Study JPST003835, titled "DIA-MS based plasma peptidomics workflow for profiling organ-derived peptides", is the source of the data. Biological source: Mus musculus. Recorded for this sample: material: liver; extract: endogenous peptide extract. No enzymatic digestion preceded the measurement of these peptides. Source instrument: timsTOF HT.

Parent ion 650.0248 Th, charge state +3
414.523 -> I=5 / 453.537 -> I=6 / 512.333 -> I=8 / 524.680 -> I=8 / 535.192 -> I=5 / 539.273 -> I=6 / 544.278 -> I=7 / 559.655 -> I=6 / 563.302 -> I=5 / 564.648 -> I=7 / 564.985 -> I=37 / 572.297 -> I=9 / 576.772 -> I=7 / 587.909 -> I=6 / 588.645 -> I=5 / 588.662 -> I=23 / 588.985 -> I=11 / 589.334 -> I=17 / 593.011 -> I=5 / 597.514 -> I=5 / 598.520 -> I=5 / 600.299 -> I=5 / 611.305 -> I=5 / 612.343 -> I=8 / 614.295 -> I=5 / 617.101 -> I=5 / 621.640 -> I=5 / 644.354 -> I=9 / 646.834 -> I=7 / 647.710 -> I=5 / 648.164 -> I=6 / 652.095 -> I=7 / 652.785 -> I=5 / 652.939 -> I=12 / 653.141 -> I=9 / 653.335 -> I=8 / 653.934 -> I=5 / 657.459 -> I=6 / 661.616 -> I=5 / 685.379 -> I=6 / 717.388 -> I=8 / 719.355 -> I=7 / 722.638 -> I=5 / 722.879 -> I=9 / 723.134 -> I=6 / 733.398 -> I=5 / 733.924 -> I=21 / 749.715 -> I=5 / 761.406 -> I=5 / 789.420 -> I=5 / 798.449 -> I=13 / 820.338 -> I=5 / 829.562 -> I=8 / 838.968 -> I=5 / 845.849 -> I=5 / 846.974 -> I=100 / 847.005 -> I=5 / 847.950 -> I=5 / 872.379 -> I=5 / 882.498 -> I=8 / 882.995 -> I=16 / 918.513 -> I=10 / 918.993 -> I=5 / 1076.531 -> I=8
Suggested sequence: (ac)-AAAPEPHETEKKPFKLL
Reliability: very likely
Next best: none
Modified residues: acetylation on the N-terminus; Theoretical neutral mass: 1947.0466 Da; Intensity explained: 40%; From protein: Cytochrome c oxidase assembly protein COX20, mitochondrial (Cox20, Q9D7J4); Position in protein: 2-18; Order not fixed by the main ion series: P6-L17
Fragment ions:
733.924: y12++
798.449: y13++
846.974: y14++
564.985: y14+++
882.498: y15++
588.662: y15+++
612.343: y16+++
644.354: precursor-NH3+++
882.995: y15++ iso1